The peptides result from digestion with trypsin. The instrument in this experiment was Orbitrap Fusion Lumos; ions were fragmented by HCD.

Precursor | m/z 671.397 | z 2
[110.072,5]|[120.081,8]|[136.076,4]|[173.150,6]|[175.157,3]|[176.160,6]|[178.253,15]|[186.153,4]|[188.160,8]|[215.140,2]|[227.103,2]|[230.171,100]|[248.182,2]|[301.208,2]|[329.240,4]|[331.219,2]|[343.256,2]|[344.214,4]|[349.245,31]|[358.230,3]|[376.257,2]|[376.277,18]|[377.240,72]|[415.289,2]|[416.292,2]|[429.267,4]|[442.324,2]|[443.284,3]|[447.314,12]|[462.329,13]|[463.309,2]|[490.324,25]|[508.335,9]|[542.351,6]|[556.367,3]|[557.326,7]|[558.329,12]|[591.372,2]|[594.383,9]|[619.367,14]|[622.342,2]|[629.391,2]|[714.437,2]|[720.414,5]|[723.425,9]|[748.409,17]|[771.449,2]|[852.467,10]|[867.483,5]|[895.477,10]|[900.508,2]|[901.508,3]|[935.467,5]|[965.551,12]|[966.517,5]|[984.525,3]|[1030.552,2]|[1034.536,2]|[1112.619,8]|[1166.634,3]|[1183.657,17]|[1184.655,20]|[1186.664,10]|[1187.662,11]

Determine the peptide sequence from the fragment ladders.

The precursor at m/z 671.397, charge 2+, has a neutral mass of 1340.779 Da.

y ladder, starting at 19.018 for water plus a proton, read from the C-terminus:
y1 376.277: +357.259 = K(+229.16)
y2 447.314: +71.037 = A
y3 594.383: +147.069 = F
y4 723.425: +129.042 = E
y5 852.467: +129.042 = E
y6 965.551: +113.084 = L/I
Mass difference, last y ion to MH+: 376.24 = F with the terminal +229.16

b-ion series, N-terminus onward, starting at 1.007 (a proton):
b1 377.240: +376.233 = F with the terminal +229.16
b2 490.324: +113.084 = L/I
b3 619.367: +129.043 = E
b4 748.409: +129.042 = E
b5 895.477: +147.068 = F
b6 966.517: +71.040 = A
Whole peptide (MH+, less water) minus the last b ion: 357.26 = K(+229.16)

The peptide matched here is [+229.1629]-FIEEFAK[+229.1629]; its mass is calculated as 1340.775 Da. The ladders do not distinguish L from I.

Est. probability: 99%
Assigned peaks: 230.17: cleaved tag, 377.24: b1, 349.25: a1, 490.32: b2, 376.28: y1, 748.41: b4, 619.37: b3, 462.33: a2, 447.31: y2, 965.55: y6, 852.47: y5, 895.48: b5, 594.38: y3, 723.43: y4, 120.08: imm. F, 966.52: b6, 720.41: a4, 867.48: a5, 591.37: a3